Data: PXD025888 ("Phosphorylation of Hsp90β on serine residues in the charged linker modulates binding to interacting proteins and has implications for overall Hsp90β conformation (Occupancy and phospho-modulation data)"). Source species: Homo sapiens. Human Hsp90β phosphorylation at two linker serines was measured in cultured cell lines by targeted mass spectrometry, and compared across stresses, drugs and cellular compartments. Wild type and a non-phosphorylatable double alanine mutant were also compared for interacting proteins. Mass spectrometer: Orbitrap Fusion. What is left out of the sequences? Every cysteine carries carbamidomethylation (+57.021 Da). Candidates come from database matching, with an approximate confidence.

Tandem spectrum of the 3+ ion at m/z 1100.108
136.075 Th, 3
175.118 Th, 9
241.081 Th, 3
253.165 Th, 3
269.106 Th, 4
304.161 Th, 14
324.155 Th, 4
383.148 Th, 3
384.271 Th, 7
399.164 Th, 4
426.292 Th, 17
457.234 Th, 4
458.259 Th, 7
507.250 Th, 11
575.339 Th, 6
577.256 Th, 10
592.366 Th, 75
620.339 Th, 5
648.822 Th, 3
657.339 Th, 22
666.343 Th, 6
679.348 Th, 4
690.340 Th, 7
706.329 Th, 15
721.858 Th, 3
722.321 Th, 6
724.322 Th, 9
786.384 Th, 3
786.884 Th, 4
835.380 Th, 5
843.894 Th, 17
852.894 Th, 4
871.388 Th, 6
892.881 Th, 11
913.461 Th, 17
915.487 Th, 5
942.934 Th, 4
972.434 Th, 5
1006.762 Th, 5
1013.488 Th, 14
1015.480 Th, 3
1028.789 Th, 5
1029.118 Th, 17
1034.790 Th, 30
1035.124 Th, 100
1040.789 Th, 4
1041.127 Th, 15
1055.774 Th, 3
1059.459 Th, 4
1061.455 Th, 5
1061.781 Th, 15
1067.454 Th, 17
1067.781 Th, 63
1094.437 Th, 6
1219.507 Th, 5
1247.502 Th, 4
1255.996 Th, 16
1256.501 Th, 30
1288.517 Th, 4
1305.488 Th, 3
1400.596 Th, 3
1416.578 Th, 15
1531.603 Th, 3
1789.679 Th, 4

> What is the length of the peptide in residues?
Its length is 27 residues.

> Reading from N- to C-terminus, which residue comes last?
Arginine [R].

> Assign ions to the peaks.
- y1 +R, 175.118
- y2 +E, 304.161
- y5 +GSE, 577.256
- y6 +F, 724.322
- y7 +F, 871.388
- y8 +T, 972.434
- y9 +S, 1059.459
- y10 +C, 1219.507
- b3 +LRR, 426.292
- b5 +PS[Phospho], 690.340
- b8 +PPE, 1013.488
- b8(2+), 507.250
- b10(2+) +PW, 648.822
- b11(2+) +D, 706.329
- b13(2+) +EE, 835.380
- b14(2+) +D, 892.881
- y11-98, 1288.517
- y13-98, 1416.578
- y14-98, 1531.603
- y16-98, 1789.679
- y22-98(2+), 1255.996
- b2-17, 253.165
- b5-98, 592.366
- b8-98(2+), 458.259
- b11-98(2+), 657.339
- b12-98(2+), 721.858
- b13-98(2+), 786.384
- b14-98(2+), 843.894
- prec-98(3+), 1067.454
- prec-17(3+), 1094.437
- int. PPE, 324.155
- int. PWD, 399.164
- int. PPEPWD, 722.321
- b13-98(2+) M+1, 786.884
- y22-98(2+) M+1, 1256.501

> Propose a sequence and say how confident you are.
LRRPS[Phospho]PPEPWDEEDGAS[Phospho]CSTFFGSEER
P(correct): 0.98

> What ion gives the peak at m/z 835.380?
For m/z 835.380, the assignment is b13(2+): the first 13 residues (LRRPSPPEPWDEE), charge 2+.

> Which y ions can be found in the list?
y1, y2, y5, y6, y7, y8, y9 and y10.

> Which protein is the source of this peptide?
PHD and RING finger domain-containing protein 1 (PHRF1, Q9P1Y6), residues 932 to 958.